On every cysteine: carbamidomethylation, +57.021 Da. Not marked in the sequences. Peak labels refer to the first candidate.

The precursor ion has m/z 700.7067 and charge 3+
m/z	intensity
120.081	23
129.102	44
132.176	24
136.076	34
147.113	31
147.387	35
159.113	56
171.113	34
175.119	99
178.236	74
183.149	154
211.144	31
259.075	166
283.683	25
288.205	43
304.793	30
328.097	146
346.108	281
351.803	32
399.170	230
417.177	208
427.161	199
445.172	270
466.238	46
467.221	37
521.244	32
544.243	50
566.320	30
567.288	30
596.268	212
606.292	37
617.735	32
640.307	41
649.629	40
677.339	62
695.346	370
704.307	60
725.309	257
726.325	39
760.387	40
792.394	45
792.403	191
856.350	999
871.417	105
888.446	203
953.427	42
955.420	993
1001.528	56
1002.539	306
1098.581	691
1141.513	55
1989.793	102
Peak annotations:
  129.102 y1-18
  147.113 y1
  466.238 b5
  567.288 b6
  677.339 b7-18
  695.346 b7
  760.387 y6
  792.403 b8
  871.417 y7-17
  888.446 y7
  1001.528 y8
  1002.539 b10
  1098.581 y9
Sequence: AGSLHTQPPLPIQNEQELK, 99%
Mods: none; Molecular formula: C92H150N26O30; Monoisotopic mass: 2099.1011 Da; Precursor mass error: -1.4 ppm; Bond coverage: 9 of 18; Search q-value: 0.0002; Protein's organism: Trichoplusia ni; Order not fixed by the main ion series: A1-H5, P9-L10, N14-L18

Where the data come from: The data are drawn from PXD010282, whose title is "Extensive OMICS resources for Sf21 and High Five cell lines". Organisms in this study: Spodoptera frugiperda and Trichoplusia ni. Sample details: strain: High Five; material: cells; extract: tryptic peptides, high pH reversed-phase prefractionated; method: MaxQuant Andromeda peak list, HCD FTMS. Digestion was done with trypsin. Multiply charged fragments may be listed at their singly charged m/z, since the data were charge-deconvoluted.